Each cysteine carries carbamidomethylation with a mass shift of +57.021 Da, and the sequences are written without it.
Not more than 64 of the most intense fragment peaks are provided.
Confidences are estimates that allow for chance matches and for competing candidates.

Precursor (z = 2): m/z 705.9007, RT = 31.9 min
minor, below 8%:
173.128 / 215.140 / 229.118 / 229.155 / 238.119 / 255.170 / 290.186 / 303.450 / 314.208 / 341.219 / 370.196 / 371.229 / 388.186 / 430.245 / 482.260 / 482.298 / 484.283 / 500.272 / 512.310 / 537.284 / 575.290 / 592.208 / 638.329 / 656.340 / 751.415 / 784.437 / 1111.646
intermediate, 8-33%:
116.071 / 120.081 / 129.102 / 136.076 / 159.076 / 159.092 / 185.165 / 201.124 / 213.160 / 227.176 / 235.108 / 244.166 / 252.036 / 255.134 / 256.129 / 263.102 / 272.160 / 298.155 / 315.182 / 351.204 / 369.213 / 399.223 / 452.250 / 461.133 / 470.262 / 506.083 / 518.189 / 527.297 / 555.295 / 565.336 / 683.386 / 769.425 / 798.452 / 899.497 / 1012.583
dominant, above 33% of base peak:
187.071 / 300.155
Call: DALVLTPASLWKP - 0.99
Molecular formula: C67H107N15O18
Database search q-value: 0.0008
Protein: BPI fold-containing family B member 1 (BPIFB1, Q8TDL5)
Taxon: Homo sapiens
Peptide ends: one end was not made by the enzyme
Residues the ladder does not order: D1-A2, A8-L10
Assigned peaks: 116.07: y1; 244.17: y2; 430.25: y3; 351.20: y6(2+); 798.45: y7; 899.50: y8; 1012.58: y9; 1111.65: y10; 187.07: b2; 300.16: b3; 399.22: b4; 512.31: b5; 683.39: y6-H2O; 159.08: a2; 272.16: a3; 371.23: a4; 173.13: int SL-CO; 185.17: int LV-CO; 201.12: int SL; 213.16: int LV; 215.14: int LT; 238.12: int PAS-H2O; 256.13: int PAS; 314.21: int VLT; 315.18: int WK; 369.21: int PASL; 555.30: int PASLW; 159.09: imm(W)

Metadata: The specimen is from Homo sapiens. Sample conditions: material: sputum. The proteins had been digested by trypsin. The data come from Q Exactive HF.